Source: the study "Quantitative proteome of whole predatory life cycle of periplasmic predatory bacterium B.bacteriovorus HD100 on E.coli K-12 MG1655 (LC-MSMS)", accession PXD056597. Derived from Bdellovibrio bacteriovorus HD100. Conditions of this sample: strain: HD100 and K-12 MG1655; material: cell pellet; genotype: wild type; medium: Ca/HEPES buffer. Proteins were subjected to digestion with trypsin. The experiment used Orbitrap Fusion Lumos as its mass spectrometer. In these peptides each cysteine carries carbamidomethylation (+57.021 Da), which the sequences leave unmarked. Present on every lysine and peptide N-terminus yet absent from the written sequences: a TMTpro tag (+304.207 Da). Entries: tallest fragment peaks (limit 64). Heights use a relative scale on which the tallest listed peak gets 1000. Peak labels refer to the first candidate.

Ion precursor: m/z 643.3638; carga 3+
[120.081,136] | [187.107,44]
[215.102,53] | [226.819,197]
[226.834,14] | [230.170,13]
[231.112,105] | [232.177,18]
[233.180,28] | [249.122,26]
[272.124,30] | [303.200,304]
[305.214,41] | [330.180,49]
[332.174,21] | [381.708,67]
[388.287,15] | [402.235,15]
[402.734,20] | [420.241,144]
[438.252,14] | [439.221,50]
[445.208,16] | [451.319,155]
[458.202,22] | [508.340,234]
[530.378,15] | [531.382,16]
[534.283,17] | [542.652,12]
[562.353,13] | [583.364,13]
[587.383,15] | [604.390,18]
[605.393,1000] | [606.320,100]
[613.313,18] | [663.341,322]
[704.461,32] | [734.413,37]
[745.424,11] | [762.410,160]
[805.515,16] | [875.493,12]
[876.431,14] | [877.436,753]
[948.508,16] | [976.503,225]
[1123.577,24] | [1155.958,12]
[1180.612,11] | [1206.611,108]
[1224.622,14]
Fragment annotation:
451.319: y1+ +K
508.340: y2+ +G
605.393: y3+ +P
303.200: y3++
704.461: y4+ +V
805.515: y5+ +T
420.241: b1+ +D
606.320: b2+ +W
663.341: b3+ +G
762.410: b4+ +V
877.436: b5+ +D
976.503: b6+ +V
1123.577: b7+ +F
1224.622: b8+ +T
587.383: y3-H2O+
1206.611: b8-H2O+
734.413: a4+
948.508: a6+
187.107: int VD-CO
215.102: int VD
231.112: int FT-H2O
249.122: int FT
272.124: int GVD
458.202: int WGVD
120.081: immonium F
305.214: cleaved tag
Candidate: DWGVDVFTVPGK (confidence 0.99)
Mass error: -0.2 ppm
Matched intensity: 85%
Cleavages seen: 11 of 11
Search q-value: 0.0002
From protein: Bifunctional ligase/repressor BirA (birA, P06709)
Organism: Escherichia coli
Observed mass: 1927.070 Da